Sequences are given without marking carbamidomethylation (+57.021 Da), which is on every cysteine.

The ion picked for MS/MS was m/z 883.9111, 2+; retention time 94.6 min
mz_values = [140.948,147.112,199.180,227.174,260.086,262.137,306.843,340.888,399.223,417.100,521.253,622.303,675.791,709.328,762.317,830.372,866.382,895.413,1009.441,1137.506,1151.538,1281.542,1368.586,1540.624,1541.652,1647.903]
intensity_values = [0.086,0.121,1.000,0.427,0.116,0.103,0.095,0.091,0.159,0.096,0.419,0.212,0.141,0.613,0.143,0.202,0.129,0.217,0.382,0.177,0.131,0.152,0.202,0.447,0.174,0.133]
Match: LLGDSGSQNWSTGTTDK, probability 99%
Elemental formula: C73H115N21O30
Explained intensity: 82%
Source protein: Syntaxin-6 (STX6, O43752)
Position in protein: 123-139
Explained peaks:
* 147.112 = y1
* 199.180 = a2
* 227.174 = b2
* 260.086 = int. GDS
* 262.137 = y2
* 399.223 = b4
* 521.253 = y5
* 622.303 = y6
* 675.791 = y13-H2O(2+)
* 709.328 = y7
* 762.317 = y15-NH3(2+)
* 895.413 = y8
* 1009.441 = y9
* 1137.506 = y10
* 1281.542 = y12
* 1368.586 = y13
* 1540.624 = y15

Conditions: The sample comes from Homo sapiens. Recorded for this sample: material: colorectal tissue, microdissected cells (FFPE); clinical group: normal mucosa. Fragmentation type: HCD.